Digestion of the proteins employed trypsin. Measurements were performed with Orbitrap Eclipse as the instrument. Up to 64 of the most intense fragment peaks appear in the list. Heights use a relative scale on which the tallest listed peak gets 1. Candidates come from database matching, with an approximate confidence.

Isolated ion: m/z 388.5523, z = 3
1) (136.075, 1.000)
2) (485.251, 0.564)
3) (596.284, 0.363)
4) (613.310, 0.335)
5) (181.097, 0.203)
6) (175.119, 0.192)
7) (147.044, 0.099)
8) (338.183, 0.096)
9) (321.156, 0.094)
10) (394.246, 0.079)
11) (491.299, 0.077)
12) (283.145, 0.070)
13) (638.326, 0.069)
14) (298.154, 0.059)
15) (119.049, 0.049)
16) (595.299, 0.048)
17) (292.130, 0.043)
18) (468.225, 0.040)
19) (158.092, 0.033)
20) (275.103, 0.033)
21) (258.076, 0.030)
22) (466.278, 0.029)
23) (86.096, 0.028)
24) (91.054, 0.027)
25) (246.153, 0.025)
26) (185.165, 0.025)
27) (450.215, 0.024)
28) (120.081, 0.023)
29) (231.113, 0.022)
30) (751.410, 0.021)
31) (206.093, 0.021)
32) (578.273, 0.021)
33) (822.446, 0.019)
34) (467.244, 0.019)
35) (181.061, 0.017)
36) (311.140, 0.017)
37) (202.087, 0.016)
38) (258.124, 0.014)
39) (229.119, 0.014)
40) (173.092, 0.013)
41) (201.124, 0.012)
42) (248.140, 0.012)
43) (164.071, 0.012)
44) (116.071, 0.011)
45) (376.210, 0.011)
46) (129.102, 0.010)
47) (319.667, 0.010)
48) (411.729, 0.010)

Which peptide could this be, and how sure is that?
1) LVEAIGDKYR, 99%

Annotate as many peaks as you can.
175.119,y1
338.183,y2
466.278,y3
638.326,y5
319.667,y5++
751.410,y6
376.210,y6++
822.446,y7
411.729,y7++
158.092,y1-NH3
321.156,y2-NH3
467.244,y8-H2O++
185.165,a2
201.124,internal-VE-CO
229.119,internal-VE
86.096,imm. L/I
136.075,imm. Y